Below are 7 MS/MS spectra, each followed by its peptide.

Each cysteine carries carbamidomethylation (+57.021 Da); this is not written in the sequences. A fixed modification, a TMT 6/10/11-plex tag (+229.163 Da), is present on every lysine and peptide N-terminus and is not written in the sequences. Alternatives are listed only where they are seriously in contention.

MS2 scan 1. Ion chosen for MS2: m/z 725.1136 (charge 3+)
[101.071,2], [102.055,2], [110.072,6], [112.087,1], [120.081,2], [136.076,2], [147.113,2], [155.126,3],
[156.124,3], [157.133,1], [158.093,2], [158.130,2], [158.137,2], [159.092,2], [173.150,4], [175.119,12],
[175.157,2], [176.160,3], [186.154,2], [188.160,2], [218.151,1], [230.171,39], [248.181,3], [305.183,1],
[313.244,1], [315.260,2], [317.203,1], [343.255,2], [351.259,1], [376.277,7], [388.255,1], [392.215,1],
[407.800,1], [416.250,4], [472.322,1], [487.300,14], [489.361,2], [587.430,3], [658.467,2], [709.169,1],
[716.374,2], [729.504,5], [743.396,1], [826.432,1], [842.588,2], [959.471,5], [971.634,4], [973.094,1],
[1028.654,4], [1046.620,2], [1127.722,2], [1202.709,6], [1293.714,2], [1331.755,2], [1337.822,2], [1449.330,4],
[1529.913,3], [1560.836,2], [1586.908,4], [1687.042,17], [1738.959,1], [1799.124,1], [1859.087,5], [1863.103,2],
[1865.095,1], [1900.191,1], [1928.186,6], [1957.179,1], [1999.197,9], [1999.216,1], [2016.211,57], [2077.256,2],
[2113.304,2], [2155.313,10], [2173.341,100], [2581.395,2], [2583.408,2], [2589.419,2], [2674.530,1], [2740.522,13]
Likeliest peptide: KAALEGVSKDLQAR
Confidence in the match: 0.99
Precursor mass error: -0.4 ppm
Cleavages seen: 10 of 13
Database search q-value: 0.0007
Precursor neutral mass: 2172.319 Da
Peak assignments: Q immonium at 101.071, E immonium at 102.055, R-NH3 immonium at 112.087, y1-NH3 at 158.093, y1 at 175.119, intact tag at 230.171, y4 at 487.300, b1 at 587.430, b2 at 658.467, b3 at 729.504, b4 at 842.588, b5 at 971.634, b6 at 1028.654, y7 at 1046.620, b7 at 1127.722, y9 at 1202.709, y10 at 1331.755, y13 at 1586.908, b10 at 1687.042, a12 at 1900.191, b12 at 1928.186, b13 at 1999.216, precursor at 2173.341

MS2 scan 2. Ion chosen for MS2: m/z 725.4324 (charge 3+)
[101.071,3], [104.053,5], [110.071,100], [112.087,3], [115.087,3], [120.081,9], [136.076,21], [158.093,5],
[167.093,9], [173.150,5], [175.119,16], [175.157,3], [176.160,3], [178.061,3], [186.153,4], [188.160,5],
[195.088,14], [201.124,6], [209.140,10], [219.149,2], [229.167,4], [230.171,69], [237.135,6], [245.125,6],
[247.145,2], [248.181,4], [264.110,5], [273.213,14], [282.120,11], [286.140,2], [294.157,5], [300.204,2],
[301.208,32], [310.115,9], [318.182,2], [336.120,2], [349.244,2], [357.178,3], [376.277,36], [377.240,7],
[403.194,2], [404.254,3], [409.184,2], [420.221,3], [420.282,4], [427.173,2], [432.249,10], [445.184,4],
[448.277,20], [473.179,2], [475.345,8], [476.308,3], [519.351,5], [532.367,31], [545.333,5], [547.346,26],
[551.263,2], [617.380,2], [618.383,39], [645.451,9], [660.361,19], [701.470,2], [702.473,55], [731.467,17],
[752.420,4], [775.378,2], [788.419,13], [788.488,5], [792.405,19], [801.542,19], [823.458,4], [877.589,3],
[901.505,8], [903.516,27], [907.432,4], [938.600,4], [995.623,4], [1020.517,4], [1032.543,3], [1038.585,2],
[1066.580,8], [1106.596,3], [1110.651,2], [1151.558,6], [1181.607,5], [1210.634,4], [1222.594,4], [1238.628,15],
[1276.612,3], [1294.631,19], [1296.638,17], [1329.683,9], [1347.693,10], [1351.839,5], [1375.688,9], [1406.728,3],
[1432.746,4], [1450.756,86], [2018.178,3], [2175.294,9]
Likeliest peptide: FVFEAPYTLSGKK
Confidence in the match: 0.90
Precursor mass error: -0.1 ppm
Cleavages seen: 6 of 12
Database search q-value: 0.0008
Precursor neutral mass: 2173.275 Da
Peak assignments: F immonium at 120.081, Y immonium at 136.076, intact tag at 230.171, a1 at 349.244, y1 at 376.277, b1 at 377.240, b2 at 476.308, b4 at 752.420, b5 at 823.458, y4 at 877.589, y8 at 1351.839

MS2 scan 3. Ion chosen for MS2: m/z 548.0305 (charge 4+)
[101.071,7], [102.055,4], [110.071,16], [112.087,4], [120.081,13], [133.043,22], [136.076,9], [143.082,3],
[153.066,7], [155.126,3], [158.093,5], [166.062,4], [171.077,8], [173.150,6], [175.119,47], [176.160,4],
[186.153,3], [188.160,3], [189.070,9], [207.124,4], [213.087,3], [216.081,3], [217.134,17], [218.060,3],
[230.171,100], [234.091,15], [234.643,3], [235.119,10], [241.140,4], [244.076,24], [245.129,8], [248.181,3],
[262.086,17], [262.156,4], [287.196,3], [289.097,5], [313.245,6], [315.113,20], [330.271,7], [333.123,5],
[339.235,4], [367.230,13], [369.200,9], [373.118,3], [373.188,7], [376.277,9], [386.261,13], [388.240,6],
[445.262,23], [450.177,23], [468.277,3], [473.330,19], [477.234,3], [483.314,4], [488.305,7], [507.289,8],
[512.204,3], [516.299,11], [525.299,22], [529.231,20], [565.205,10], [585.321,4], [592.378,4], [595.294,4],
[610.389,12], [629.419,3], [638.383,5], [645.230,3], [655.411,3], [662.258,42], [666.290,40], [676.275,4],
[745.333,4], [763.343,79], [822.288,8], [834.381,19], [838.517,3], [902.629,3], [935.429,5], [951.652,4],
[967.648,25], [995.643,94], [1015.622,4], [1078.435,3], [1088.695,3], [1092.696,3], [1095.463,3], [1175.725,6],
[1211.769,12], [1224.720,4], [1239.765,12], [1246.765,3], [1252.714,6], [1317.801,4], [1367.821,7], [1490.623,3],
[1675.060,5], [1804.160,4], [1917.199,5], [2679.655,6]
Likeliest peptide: HTGIKPFQCPDCDR
Confidence in the match: 0.99
Precursor mass error: +0.3 ppm
Cleavages seen: 12 of 13
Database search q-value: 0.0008
Precursor neutral mass: 2188.093 Da
Peak assignments: Q immonium at 101.071, H immonium at 110.071, R-NH3 immonium at 112.087, F immonium at 120.081, C(cam) immonium at 133.043, y1-NH3 at 158.093, y1 at 175.119, intact tag at 230.171, b2(2+) at 234.643, a1 at 339.235, b1 at 367.230, int. CPD at 373.118, int. PFQ at 373.188, y3 at 450.177, b2 at 468.277, b3-H2O at 507.289, b3 at 525.299, y4 at 565.205, a4 at 610.389, int. TGIK at 629.419, b4 at 638.383, y5-NH3 at 645.230, y5 at 662.258, y6 at 822.288, a5 at 967.648, b5 at 995.643, b6 at 1092.696, a7 at 1211.769, b7 at 1239.765, b8 at 1367.821

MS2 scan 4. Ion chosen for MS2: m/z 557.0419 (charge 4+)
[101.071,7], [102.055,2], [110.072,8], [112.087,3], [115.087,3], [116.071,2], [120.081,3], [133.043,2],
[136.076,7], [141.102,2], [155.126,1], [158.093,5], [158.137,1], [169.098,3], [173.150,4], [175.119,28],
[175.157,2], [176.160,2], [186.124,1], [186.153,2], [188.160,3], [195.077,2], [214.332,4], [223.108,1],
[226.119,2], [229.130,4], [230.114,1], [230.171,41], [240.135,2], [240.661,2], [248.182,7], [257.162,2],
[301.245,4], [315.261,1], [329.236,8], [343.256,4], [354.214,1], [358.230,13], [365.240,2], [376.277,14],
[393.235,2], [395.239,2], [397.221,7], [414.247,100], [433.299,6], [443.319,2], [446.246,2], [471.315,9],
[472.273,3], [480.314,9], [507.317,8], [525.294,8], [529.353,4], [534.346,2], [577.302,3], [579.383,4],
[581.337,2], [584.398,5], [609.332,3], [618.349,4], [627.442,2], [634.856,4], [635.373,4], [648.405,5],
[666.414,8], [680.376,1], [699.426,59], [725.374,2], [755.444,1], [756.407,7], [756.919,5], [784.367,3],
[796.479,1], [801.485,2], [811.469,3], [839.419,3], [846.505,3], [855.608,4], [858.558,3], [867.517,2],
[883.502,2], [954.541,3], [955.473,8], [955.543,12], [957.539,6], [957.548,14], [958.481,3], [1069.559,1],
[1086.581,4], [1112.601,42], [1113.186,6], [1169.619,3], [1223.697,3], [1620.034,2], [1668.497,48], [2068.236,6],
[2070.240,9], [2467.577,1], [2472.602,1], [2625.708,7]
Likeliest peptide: IHVSYQETQQM[Oxidation]QMK
Confidence in the match: 0.90
Precursor mass error: -0.0 ppm
Cleavages seen: 9 of 13
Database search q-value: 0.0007
Precursor neutral mass: 2224.138 Da
Peak assignments: Q immonium at 101.071, E immonium at 102.055, H immonium at 110.072, Y immonium at 136.076, intact tag at 230.171, b2(2+) at 240.661, a1 at 315.261, b1 at 343.256, y1 at 376.277, b2 at 480.314, y2 at 507.317, b3 at 579.383, y3-NH3 at 618.349, y3 at 635.373, b4-H2O at 648.405, b4 at 666.414, b5-H2O at 811.469, b6 at 957.539, b7-NH3 at 1069.559, b7 at 1086.581, b8-H2O at 1169.619

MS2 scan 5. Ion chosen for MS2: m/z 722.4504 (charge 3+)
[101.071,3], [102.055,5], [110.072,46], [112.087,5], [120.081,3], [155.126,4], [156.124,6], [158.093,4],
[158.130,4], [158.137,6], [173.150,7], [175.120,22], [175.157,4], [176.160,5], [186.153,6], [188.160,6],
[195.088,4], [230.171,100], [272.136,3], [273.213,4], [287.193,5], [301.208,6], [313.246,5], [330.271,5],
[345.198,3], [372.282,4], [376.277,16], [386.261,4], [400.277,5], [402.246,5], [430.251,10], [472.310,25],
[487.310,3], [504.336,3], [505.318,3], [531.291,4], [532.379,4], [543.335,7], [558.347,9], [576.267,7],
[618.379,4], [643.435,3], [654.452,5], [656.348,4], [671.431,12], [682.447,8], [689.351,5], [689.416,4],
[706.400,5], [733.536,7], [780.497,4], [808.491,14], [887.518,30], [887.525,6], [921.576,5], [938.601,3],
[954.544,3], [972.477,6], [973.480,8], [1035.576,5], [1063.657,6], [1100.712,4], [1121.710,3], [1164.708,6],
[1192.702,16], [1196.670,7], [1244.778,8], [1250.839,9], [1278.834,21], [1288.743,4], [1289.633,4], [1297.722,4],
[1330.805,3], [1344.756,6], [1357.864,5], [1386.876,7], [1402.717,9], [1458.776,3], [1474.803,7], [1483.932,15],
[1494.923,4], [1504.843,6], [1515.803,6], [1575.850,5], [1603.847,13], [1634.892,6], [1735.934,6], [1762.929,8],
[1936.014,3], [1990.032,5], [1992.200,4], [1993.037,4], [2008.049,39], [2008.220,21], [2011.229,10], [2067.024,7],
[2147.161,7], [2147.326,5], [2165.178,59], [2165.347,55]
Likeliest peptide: GIGTLHLKPTANQK
Confidence in the match: 0.99
Precursor mass error: -0.3 ppm
Cleavages seen: 11 of 13
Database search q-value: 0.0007
Precursor neutral mass: 2164.329 Da
Peak assignments: Q immonium at 101.071, H immonium at 110.072, intact tag at 230.171, b1 at 287.193, a2 at 372.282, y1 at 376.277, b2 at 400.277, y2-NH3 at 487.310, y2 at 504.336, b4 at 558.347, y3 at 618.379, a5 at 643.435, b5 at 671.431, y4 at 689.416, a6 at 780.497, b6 at 808.491, y6 at 887.518, b7 at 921.576, y7 at 1244.778, a8 at 1250.839, b8 at 1278.834, y8 at 1357.864, y9 at 1494.923, precursor at 2165.347

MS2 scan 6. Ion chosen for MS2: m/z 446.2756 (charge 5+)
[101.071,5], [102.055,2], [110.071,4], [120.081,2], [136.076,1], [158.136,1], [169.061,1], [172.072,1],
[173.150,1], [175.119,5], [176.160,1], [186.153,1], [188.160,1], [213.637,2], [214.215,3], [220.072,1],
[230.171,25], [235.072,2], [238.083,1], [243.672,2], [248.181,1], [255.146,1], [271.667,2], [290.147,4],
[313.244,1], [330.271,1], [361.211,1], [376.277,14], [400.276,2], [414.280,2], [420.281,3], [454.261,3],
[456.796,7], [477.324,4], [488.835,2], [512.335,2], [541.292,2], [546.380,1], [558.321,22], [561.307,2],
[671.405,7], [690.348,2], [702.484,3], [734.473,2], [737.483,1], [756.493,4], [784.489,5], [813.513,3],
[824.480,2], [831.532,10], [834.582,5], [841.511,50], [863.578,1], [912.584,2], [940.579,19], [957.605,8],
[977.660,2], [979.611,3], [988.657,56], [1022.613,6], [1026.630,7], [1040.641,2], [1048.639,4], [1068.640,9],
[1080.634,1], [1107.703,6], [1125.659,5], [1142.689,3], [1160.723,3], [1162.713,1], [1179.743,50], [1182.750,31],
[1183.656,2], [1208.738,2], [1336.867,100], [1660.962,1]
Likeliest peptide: RGDIIGVQGNPGKTK
Confidence in the match: 0.99
Precursor mass error: -0.0 ppm
Cleavages seen: 11 of 14
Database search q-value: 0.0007
Precursor neutral mass: 2226.342 Da
Peak assignments: Q immonium at 101.071, b2-NH3(2+) at 213.637, intact tag at 230.171, y1 at 376.277, y2 at 477.324, b3-NH3 at 541.292, b3 at 558.321, b4 at 671.405, a5 at 756.493, b5 at 784.489, a6 at 813.513, b6-NH3 at 824.480, y3 at 834.582, b6 at 841.511, a7 at 912.584, b7 at 940.579, y5 at 988.657, a8 at 1040.641, b8 at 1068.640, b9 at 1125.659, y7-NH3 at 1142.689

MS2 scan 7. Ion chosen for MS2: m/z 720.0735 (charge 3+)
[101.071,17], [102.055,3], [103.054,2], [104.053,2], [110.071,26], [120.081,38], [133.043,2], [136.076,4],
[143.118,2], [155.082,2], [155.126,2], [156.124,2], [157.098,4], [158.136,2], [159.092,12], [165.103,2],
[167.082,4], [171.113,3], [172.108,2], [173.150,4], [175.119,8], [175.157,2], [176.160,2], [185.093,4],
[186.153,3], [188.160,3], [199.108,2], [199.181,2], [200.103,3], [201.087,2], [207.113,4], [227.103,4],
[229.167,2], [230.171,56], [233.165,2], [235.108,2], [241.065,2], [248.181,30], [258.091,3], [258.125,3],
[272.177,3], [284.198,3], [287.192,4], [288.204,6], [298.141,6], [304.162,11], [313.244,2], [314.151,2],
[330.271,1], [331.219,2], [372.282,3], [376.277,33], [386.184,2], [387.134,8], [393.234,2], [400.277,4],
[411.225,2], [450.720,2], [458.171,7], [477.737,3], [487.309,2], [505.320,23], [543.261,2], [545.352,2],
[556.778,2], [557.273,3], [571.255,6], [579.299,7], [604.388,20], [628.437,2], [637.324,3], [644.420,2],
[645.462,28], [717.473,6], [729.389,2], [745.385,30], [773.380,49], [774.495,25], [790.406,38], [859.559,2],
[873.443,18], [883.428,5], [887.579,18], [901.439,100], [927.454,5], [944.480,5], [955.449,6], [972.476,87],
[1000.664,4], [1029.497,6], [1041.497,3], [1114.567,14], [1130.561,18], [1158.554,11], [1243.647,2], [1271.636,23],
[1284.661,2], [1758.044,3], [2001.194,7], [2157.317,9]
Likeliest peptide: YGEGHQAWIIGIVEK
Confidence in the match: 0.99
Precursor mass error: -0.1 ppm
Cleavages seen: 12 of 14
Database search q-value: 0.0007
Precursor neutral mass: 2157.199 Da
Peak assignments: Q immonium at 101.071, E immonium at 102.055, H immonium at 110.071, Y immonium at 136.076, int. IG-CO at 143.118, W immonium at 159.092, int. IG at 171.113, int. QA-CO at 172.108, int. QA at 200.103, intact tag at 230.171, int. AW at 258.125, int. IIG at 284.198, y1 at 376.277, int. QAW at 386.184, b1 at 393.234, b7-H2O(2+) at 477.737, y2-H2O at 487.309, y2 at 505.320, b3 at 579.299, y3 at 604.388, y4 at 717.473, a5 at 745.385, b5 at 773.380, y5 at 774.495, a6 at 873.443, b6-H2O at 883.428, y6 at 887.579, b6 at 901.439, a7 at 944.480, b7-NH3 at 955.449, b7 at 972.476, y7 at 1000.664, a8 at 1130.561, b8 at 1158.554, a9 at 1243.647, b9 at 1271.636

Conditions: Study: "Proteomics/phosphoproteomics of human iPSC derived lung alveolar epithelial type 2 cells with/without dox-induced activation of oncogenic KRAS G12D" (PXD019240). The sample comes from Homo sapiens. Proteins were digested with trypsin. Measured on Q Exactive HF-X. Peaks come from MaxQuant's processed lists, in which most multiply charged fragments are given as 1+.